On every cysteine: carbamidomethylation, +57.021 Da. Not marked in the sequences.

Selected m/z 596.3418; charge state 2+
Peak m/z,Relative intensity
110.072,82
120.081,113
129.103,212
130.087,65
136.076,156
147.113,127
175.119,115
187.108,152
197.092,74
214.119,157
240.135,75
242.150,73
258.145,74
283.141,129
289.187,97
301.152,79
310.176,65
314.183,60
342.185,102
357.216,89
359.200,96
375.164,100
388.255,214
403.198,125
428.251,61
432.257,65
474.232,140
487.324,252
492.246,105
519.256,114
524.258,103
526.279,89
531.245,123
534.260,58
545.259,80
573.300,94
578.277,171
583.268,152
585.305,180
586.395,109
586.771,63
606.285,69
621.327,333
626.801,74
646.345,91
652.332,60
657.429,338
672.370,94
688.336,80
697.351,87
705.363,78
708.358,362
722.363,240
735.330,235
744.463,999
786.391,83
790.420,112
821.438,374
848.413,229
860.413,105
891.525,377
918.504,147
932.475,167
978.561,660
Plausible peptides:
- VNSFSAVVVAAK (99%)
Modified residues: none; Calculated mass: 1190.6659 Da; Error: +2.6 ppm; Explained intensity: 45%; Protein match: Homoserine dehydrogenase (PPAR00522_LOCUS6714, A0A7S0YDF7); Order not shown by the fragments: V1-N2
Peak labels: 120.081 imm. F, 129.103 y1-H2O, 130.087 y1-NH3, 147.113 y1, 197.092 b2-NH3, 214.119 b2, 240.135 internal-SAV-H2O, 242.150 internal-VAA, 258.145 internal-SAV, 283.141 b3-H2O, 289.187 y3, 301.152 b3, 357.216 internal-SAVV, 388.255 y4, 487.324 y5, 586.395 y6, 606.285 b6, 657.429 y7, 688.336 b7-NH3, 705.363 b7, 744.463 y8, 891.525 y9, 978.561 y10

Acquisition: Sample organism: Polytomella sp. SAG 198.80. The proteins had been digested by trypsin. Instrument used: Q Exactive HF.